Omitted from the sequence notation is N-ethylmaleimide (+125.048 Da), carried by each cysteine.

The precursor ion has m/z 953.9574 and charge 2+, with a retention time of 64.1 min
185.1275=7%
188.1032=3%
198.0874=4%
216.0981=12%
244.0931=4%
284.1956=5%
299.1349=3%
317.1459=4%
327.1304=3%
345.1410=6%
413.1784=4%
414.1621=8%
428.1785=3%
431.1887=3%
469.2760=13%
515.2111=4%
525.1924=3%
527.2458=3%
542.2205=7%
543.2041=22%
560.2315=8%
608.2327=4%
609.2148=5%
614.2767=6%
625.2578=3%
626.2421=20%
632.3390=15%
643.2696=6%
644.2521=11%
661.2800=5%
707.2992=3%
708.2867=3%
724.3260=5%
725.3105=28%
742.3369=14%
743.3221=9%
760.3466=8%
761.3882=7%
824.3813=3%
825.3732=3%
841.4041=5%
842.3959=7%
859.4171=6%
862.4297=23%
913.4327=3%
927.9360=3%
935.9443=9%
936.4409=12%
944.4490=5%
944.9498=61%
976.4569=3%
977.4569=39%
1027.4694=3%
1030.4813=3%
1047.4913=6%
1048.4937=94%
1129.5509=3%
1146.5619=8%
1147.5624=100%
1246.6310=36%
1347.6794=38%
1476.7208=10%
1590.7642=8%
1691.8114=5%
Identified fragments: {"y1": 185.13, "y2": 284.20, "y4": 469.28, "y5": 632.34, "y6": 761.39, "y7": 862.43, "y8": 977.46, "y9": 1048.49, "y10": 1147.56, "y11": 1246.63, "y12": 1347.68, "y13": 1476.72, "y14": 1590.76, "y15": 1691.81, "b2": 216.10, "b3": 317.15, "b4": 431.19, "b5": 560.23, "b6": 661.28, "b7": 760.35, "b8": 859.42, "y9-H2O": 1030.48, "y10-H2O": 1129.55, "b2-H2O": 198.09, "b3-H2O": 299.13, "b4-H2O": 413.18, "b4-NH3": 414.16, "b5-H2O": 542.22, "b5-NH3": 543.20, "b6-H2O": 643.27, "b6-NH3": 644.25, "b7-H2O": 742.34, "b7-NH3": 743.32, "b8-H2O": 841.40, "b8-NH3": 842.40, "b9-NH3": 913.43, "b10-H2O": 1027.47, "a2": 188.10, "parent-H2O^2": 944.95, "int NE": 244.09, "int TNE-H2O": 327.13, "int TNE": 345.14}
Candidate sequences:
- QSTNETVVADTEYGQVR(+10), 99%
Mods: a heavy SILAC label on R17 | Theoretical neutral mass: 1905.8944 Da | Precursor mass error: +3.1 ppm | Matched intensity: 82% | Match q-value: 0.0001 | Taxon: Drosophila melanogaster | Neutral mass: 1905.900 Da

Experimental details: The sample under study is from Drosophila melanogaster. Conditions of this sample: strain: S2R+; material: cells; silac mix: Hakai knockdown (heavy) vs lacZ control knockdown (light), forward. Proteins were digested with trypsin. Spectra were recorded on Q Exactive Plus using HCD fragmentation.